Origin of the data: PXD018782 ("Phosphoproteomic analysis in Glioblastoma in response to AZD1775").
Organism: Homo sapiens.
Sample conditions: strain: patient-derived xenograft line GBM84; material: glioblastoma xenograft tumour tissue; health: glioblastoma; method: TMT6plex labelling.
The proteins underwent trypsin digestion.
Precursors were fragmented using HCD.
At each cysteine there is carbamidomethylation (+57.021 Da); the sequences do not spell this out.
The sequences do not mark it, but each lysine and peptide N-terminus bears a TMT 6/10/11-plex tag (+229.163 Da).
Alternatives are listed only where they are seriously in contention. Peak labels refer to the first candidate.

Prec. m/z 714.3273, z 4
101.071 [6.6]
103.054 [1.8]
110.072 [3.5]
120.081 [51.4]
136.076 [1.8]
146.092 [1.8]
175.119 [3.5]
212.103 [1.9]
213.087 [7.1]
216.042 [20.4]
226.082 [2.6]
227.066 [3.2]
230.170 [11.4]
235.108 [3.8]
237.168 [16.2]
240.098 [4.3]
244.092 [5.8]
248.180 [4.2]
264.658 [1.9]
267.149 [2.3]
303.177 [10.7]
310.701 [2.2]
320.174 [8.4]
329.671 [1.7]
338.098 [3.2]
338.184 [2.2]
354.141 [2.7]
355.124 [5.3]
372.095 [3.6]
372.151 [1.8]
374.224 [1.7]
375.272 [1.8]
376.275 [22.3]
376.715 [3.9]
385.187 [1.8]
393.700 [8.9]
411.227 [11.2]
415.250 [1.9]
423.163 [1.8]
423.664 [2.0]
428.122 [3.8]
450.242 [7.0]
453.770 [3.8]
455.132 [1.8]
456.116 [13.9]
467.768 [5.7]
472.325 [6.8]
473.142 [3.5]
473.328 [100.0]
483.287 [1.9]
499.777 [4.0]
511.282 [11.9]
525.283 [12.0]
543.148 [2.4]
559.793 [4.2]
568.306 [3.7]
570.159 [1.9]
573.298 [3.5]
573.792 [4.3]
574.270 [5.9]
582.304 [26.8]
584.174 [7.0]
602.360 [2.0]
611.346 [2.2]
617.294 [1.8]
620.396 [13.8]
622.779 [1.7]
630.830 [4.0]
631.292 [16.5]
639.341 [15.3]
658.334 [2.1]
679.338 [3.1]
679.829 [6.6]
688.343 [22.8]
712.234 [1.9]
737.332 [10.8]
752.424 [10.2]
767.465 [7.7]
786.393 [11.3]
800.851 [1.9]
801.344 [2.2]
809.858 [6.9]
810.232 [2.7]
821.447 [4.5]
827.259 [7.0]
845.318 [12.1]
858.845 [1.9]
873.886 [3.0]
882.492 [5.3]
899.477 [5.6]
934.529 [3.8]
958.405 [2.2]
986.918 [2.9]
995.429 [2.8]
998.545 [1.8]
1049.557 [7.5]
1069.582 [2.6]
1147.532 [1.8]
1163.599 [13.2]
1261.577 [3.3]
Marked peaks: 376.275 y1 +K; 473.328 y2 +P; 237.168 y2 2+; 620.396 y3 +F; 310.701 y3 2+; 767.465 y4 +F; 882.492 y5 +D; 374.224 b2 +GS; 511.282 b3 +H; 639.341 b4 +Q; 320.174 b4 2+; 752.424 b5 +I; 376.715 b5 2+; 1147.532 b8 +S[Phospho]LD; 574.270 b8 2+; 1261.577 b9 +N; 631.292 b9 2+; 737.332 b11 2+ +PD; 858.845 b12 2+ +Y[Phospho]; 821.447 b6-H3PO4; 411.227 b6-H3PO4 2+; 934.529 b7-H3PO4; 467.768 b7-H3PO4 2+; 1049.557 b8-H3PO4; 525.283 b8-H3PO4 2+; 1163.599 b9-H3PO4; 582.304 b9-H3PO4 2+; 622.779 b9-NH3 2+; 630.830 b10-H3PO4 2+; 688.343 b11-H3PO4 2+; 809.858 b12-H3PO4 2+; 873.886 b13-H3PO4 2+; 995.429 b15-H3PO4 2+; 483.287 a3; 611.346 a4; 212.103 int NP; 213.087 int PD; 244.092 int QD; 372.095 int Y[Phospho]Q; 372.151 int QQD; 456.116 int PDY[Phospho]; 570.159 int NPDY[Phospho]; 584.174 int PDY[Phospho]Q; 712.234 int PDY[Phospho]QQ; 827.259 int PDY[Phospho]QQD; 101.071 immonium Q; 110.072 immonium H; 120.081 immonium F; 136.076 immonium Y; 216.042 immonium Y(ph); 230.170 cleaved tag
Assignment: GSHQIS[Phospho]LDNPDY[Phospho]QQDFFPK
How sure: 99%
Could also be: none in contention
Formula: C116[13C]8H184N28[15N]2O43P2
Theoretical neutral mass: 2853.2818 Da
Precursor mass error: -0.6 ppm
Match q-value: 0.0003
Precursor neutral mass: 2853.280 Da